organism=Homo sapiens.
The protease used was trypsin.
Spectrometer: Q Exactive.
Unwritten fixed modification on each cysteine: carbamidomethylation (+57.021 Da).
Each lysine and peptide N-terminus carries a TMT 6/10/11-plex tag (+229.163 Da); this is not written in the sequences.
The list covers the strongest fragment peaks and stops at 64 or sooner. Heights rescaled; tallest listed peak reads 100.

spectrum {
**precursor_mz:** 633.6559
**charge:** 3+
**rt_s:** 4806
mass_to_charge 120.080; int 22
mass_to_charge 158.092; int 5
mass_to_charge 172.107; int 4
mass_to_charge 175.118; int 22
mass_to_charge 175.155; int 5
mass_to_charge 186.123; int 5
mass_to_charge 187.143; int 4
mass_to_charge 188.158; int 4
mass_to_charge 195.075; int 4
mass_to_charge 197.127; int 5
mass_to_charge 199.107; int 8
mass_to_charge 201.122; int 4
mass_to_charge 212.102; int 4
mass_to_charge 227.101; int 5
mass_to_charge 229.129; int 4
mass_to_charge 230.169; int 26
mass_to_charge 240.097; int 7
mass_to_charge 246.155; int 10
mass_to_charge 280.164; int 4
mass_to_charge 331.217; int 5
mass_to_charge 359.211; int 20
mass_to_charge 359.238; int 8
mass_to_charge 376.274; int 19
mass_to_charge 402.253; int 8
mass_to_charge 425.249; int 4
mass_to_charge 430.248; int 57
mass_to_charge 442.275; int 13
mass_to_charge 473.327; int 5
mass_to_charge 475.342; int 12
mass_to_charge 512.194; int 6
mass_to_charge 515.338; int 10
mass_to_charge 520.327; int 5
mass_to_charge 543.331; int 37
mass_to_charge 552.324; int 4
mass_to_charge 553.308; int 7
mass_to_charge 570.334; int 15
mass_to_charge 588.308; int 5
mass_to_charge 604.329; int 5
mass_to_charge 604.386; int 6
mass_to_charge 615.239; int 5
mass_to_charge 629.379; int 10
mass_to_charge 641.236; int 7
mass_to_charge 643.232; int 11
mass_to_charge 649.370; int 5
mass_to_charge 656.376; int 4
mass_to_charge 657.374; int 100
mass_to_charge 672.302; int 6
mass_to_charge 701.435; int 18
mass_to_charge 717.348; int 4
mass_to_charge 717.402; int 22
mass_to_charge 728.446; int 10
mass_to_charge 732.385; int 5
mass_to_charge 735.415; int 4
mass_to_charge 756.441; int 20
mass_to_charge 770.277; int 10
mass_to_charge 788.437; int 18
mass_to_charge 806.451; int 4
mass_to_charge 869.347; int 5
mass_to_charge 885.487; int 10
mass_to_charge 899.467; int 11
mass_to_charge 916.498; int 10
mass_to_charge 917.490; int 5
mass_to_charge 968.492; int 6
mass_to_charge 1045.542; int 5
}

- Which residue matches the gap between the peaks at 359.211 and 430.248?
  Spacing 71.037 -> alanine (A), residue mass 71.037.

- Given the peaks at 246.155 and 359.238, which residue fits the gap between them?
  The step is 113.083; leucine or isoleucine (L/I) has residue mass 113.084 and matches it.

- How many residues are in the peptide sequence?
  14 amino acid residues.

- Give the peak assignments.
  120.080	F immonium
158.092	y1-NH3
175.118	y1
229.129	y2-NH3
230.169	intact tag
246.155	y2
331.217	a1
359.211	b1
359.238	y3
402.253	a2
430.248	b2
442.275	y4-H3PO4
515.338	a3
543.331	b3
570.334	y5-H3PO4
629.379	a4
657.374	b4
717.402	y6-H3PO4
728.446	a5
756.441	b5
788.437	y7-H3PO4
885.487	b6
916.498	y8-H3PO4
1045.542	y9-H3PO4

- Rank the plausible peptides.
  EAINVEQAFQT[Phospho]IAR
P(correct): 0.99
Also possible: -

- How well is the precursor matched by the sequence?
  The error is -2.3 ppm relative to the theoretical m/z of 633.6573.

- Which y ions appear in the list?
  y1, y2 and y3.

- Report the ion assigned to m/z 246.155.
  Peak m/z 246.155 -> y2: the last 2 residues (AR), charge 1+.

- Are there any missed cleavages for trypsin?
  It has none.